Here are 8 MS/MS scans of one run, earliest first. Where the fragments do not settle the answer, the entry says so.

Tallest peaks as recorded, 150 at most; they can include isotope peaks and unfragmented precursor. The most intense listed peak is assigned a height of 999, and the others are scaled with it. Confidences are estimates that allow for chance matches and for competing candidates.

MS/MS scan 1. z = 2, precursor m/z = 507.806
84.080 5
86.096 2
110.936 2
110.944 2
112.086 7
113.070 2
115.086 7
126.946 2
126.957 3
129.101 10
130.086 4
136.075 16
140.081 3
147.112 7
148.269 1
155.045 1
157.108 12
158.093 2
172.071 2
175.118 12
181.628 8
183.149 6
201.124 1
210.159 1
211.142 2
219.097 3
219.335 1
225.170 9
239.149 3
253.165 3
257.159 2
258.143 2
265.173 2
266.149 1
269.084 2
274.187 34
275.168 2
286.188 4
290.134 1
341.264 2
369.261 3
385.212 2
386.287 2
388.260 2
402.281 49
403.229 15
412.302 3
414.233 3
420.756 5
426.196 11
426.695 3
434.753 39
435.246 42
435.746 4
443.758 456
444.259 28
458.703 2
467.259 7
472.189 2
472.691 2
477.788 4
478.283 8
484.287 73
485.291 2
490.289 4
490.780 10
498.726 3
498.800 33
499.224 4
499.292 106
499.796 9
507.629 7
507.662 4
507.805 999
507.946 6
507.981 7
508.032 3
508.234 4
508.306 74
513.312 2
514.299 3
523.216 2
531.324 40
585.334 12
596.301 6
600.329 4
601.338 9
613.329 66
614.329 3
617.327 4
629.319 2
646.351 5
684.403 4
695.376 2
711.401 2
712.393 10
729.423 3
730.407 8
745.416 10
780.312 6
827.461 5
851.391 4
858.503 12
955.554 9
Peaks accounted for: none
Peptide call: no confident match

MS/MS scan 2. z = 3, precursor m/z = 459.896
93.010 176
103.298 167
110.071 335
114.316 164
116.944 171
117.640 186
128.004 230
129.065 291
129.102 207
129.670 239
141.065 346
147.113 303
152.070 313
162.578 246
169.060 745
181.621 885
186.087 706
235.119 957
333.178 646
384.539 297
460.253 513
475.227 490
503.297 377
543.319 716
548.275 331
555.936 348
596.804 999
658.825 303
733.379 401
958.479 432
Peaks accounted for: 147.11 -> y1 +K | 333.18 -> y3 +AD | 543.32 -> y5 +PI | 958.48 -> y9 | 548.28 -> y10²⁺ +H | 596.80 -> y11²⁺ +P | 186.09 -> b2 +GQ | 129.10 -> y1-H2O | 169.06 -> b2-NH3 | 235.12 -> internal-PH | 110.07 -> H immonium
Peptide call: GQPHEQASPIADK - high
Modified residues: none

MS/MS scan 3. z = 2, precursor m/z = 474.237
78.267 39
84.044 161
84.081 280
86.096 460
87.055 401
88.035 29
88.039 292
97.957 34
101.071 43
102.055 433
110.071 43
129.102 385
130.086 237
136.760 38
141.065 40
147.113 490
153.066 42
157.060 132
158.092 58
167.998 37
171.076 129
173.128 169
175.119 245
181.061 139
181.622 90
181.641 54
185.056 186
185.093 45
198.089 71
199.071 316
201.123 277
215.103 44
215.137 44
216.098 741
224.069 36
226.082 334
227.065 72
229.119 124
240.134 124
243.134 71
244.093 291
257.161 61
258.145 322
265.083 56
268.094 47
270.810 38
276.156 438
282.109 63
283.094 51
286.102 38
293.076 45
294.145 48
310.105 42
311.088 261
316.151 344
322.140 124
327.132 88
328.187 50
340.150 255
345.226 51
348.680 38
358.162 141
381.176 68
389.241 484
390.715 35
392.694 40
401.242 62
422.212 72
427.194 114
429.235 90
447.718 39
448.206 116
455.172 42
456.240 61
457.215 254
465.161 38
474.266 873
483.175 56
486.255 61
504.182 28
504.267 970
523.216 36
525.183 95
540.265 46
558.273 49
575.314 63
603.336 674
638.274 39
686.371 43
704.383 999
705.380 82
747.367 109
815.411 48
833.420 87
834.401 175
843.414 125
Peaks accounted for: 147.11 -> y1 +K | 276.16 -> y2 +E | 389.24 -> y3 +L | 504.27 -> y4 +D | 603.34 -> y5 +V | 704.38 -> y6 +T | 833.42 -> y7 +E | 244.09 -> b2 +NE | 129.10 -> y1-H2O | 130.09 -> y1-NH3 | 258.15 -> y2-H2O | 486.26 -> y4-H2O | 686.37 -> y6-H2O | 815.41 -> y7-H2O | 226.08 -> b2-H2O | 227.07 -> b2-NH3 | 327.13 -> b3-H2O | 87.06 -> a1 | 216.10 -> a2 | 173.13 -> internal-TV-CO | 201.12 -> internal-TV | 215.10 -> internal-VD | 215.14 -> internal-LE-CO | 229.12 -> internal-DL | 243.13 -> internal-LE | 316.15 -> internal-TVD | 328.19 -> internal-VDL | 340.15 -> internal-DLE-H2O | 358.16 -> internal-DLE | 429.24 -> internal-TVDL | 84.04 -> E-H2O immonium | 84.08 -> K-NH3 immonium | 86.10 -> L/I immonium | 88.04 -> D immonium | 102.06 -> E immonium | 705.38 -> y6 iso1
Peptide call: NETVDLEK - very high
Modified residues: none

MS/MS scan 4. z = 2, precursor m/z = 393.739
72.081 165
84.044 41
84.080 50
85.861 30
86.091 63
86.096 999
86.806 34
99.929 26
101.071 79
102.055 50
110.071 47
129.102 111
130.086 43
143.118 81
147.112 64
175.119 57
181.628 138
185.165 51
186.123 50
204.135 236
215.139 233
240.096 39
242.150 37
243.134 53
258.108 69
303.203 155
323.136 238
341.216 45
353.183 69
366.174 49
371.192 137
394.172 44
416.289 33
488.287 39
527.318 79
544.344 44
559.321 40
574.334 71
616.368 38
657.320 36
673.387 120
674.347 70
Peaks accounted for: 147.11 -> y1 +K | 416.29 -> y4 +GVI | 544.34 -> y5 +Q | 673.39 -> y6 +E | 243.13 -> b2 +IE | 371.19 -> b3 +Q | 129.10 -> y1-H2O | 130.09 -> y1-NH3 | 527.32 -> y5-NH3 | 353.18 -> b3-H2O | 215.14 -> a2 | 240.10 -> internal-EQ-H2O | 258.11 -> internal-EQ | 72.08 -> V immonium | 84.04 -> E-H2O immonium | 84.08 -> K-NH3 immonium | 86.10 -> L/I immonium | 101.07 -> Q immonium | 102.06 -> E immonium
Peptide call: IEQGVIK - low

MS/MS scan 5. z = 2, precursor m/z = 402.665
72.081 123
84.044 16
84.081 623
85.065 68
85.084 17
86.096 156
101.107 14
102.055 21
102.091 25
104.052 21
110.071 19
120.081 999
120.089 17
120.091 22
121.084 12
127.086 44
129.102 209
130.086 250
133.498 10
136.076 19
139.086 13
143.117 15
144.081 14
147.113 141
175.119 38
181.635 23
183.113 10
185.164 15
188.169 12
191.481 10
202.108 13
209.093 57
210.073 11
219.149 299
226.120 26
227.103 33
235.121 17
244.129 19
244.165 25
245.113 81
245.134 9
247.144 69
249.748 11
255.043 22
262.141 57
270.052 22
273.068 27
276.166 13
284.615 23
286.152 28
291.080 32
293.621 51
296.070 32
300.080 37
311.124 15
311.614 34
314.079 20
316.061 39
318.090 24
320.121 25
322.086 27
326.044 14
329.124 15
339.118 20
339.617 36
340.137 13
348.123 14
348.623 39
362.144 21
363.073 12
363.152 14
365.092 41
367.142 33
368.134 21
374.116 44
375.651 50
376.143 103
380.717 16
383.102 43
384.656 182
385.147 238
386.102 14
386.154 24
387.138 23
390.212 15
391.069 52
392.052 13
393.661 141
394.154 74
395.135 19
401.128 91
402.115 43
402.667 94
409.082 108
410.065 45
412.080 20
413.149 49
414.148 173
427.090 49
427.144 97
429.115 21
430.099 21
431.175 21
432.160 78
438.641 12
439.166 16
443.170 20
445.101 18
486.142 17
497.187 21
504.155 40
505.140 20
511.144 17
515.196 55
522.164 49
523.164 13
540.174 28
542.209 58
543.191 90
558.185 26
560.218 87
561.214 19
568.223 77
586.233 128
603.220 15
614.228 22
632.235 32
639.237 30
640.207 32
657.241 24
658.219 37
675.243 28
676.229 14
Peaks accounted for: none
Peptide call: no reliable match

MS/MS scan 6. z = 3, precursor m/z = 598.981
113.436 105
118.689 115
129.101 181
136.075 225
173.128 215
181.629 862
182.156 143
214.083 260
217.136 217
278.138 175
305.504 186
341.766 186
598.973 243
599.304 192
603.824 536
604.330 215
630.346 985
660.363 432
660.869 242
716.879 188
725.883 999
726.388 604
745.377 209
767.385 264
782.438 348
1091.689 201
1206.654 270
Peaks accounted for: 630.35 -> y6 | 745.38 -> y7 +D | 1206.65 -> y11 | 603.82 -> y11²⁺ | 660.36 -> y12²⁺ +L | 725.88 -> y13²⁺ +M | 782.44 -> y14²⁺ +I | 129.10 -> y1-H2O | 716.88 -> y13-H2O²⁺ | 214.08 -> b3-H2O | 136.08 -> Y immonium | 604.33 -> y11²⁺ iso1 | 660.87 -> y12²⁺ iso1 | 726.39 -> y13²⁺ iso1
Peptide call: GSSIMLGYLKDPVGTEK - high
Modified residues: none

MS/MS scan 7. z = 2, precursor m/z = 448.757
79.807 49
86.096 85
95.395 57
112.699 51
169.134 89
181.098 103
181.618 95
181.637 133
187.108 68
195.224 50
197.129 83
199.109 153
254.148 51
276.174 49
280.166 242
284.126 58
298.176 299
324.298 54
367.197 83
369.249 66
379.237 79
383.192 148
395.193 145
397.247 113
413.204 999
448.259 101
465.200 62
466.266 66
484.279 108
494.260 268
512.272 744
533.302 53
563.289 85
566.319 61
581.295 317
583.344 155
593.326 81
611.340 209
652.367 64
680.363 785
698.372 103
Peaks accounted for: none
Peptide call: unknown

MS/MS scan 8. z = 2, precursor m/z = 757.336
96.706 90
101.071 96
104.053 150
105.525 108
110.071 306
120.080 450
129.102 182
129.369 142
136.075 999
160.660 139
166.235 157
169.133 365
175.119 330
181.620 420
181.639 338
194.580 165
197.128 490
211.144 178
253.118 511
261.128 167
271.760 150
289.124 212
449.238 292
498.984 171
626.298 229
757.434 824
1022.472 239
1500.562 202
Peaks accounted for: none
Peptide call: unknown

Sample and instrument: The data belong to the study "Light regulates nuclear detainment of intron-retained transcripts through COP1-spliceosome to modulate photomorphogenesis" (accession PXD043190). Organism of origin: Arabidopsis thaliana. Sample conditions: genotype: DCS3 overexpression (HA tag); treatment: immunoprecipitation bait DCS3 (HA tag). Protease used: trypsin. Fragment spectra were generated by HCD and measured on Orbitrap Fusion.